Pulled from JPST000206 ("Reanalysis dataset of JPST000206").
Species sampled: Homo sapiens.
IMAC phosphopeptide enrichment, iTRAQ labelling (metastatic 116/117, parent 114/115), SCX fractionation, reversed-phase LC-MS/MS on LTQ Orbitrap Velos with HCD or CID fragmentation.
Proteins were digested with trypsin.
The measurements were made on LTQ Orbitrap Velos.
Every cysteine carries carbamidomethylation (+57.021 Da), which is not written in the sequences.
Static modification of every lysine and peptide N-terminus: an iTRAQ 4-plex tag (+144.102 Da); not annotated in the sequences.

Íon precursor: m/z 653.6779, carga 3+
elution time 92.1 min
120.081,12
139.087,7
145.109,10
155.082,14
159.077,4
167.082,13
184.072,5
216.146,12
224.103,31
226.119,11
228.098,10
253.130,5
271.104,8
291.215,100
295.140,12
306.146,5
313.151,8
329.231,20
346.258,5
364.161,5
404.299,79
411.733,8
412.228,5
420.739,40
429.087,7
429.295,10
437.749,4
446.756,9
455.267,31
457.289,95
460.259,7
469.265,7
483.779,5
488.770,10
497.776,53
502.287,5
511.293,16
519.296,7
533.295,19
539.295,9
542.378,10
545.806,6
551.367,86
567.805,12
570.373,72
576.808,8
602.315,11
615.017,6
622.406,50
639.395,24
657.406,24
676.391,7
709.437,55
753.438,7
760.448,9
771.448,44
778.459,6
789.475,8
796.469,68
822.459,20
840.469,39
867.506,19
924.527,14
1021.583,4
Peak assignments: [(291.215, "y1"), (404.299, "y2"), (551.367, "y3"), (622.406, "y4"), (709.437, "y5"), (796.469, "y6"), (867.506, "y7"), (924.527, "y8"), (1021.583, "y9"), (511.293, "y9++"), (216.146, "b1"), (329.231, "b2"), (457.289, "b3"), (570.373, "b4"), (657.406, "b5"), (771.448, "b6"), (778.459, "y6-H2O"), (502.287, "y9-H2O++"), (545.806, "y10-H3PO4++"), (639.395, "b5-H2O"), (753.438, "b6-H2O"), (840.469, "b7-H3PO4"), (429.295, "a3"), (542.378, "a4"), (155.082, "int(PG)"), (159.077, "int(AS)"), (226.119, "int(PGA)"), (306.146, "int(SAF)"), (313.151, "int(PGAS)"), (120.081, "imm F"), (145.109, "intact tag")]
Match: ALQLSNS(ph)PGASSAFLK (99%)
Share of listed intensity explained: 70%
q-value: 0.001
From protein: A-kinase anchor protein 13 (AKAP13, Q12802)
Protein positions: 977-992
Observed mass: 1958.012 Da
Order taken from the database: none